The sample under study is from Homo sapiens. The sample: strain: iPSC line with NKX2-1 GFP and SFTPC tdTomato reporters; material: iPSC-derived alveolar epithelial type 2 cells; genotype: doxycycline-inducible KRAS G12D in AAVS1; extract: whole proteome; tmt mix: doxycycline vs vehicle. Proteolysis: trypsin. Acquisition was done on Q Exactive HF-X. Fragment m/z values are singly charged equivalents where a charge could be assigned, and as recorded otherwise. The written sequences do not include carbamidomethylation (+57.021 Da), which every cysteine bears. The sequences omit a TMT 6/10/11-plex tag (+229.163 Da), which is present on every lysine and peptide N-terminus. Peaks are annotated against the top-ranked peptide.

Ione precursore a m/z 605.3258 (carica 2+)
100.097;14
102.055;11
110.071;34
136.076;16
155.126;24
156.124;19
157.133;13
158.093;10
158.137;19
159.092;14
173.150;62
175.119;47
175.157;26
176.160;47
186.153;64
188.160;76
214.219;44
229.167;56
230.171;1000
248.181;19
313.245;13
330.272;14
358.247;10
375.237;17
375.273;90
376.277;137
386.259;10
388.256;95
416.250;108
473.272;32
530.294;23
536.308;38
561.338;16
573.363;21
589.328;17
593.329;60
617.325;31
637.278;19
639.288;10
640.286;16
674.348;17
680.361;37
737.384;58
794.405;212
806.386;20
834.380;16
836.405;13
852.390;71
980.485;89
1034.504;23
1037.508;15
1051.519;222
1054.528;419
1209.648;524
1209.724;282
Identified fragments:
230.171 intact tag
1209.648 precursor
794.405 y6
376.277 y1
416.250 b1
388.256 a1
593.329 y3
737.384 y5
536.308 y2
680.361 y4
473.272 b2
617.325 b4
530.294 b3
806.386 a6
674.348 b5
589.328 a4
834.380 b6
159.092 imm(W)
Interpretation: WGGSGCK
Estimated probability: 0.99
Monoisotopic mass: 1208.6378 Da | Precursor mass error: -0.6 ppm | Share of listed intensity explained: 55% | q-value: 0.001 | Observed mass: 1208.637 Da